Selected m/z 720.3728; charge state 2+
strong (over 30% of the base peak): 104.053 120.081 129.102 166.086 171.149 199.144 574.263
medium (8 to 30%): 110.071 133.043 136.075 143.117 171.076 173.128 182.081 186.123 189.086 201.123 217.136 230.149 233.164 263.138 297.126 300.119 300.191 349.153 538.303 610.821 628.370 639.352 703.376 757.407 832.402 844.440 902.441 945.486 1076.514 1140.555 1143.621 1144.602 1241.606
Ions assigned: [(166.086, "y1"), (297.126, "y2"), (538.303, "y4"), (639.352, "y5"), (1140.555, "y10"), (1241.606, "y11"), (199.144, "b2"), (300.191, "b3"), (902.441, "b9"), (1143.621, "b11"), (171.149, "a2"), (171.076, "TS-18 internal"), (173.128, "VT-28 internal"), (189.086, "TS internal"), (201.123, "VT internal"), (230.149, "TK internal"), (104.053, "immonium M"), (120.081, "immonium F")]
Proposed sequence: VVTSEDGITKIMF - 0.99
PTMs: none
Molecular formula: C64H106N14O21S
Theoretical neutral mass: 1438.7378 Da
Share of listed intensity explained: 60%
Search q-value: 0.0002
Measured neutral mass: 1438.731 Da
Order taken from the database: S4-I8, K10-I11

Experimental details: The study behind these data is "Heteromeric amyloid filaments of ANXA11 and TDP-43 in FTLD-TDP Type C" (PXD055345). Taxonomy: Homo sapiens. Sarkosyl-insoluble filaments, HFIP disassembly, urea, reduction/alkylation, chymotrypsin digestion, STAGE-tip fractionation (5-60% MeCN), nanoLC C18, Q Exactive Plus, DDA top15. Experimental condition: material: prefrontal cortex, sarkosyl-insoluble filament extract; clinical group: FTLD-TDP type C; extract: sarkosyl-insoluble, chymotrypsin digest; fraction: 4. The proteins had been digested by chymotrypsin. Setup: Q Exactive Plus, HCD.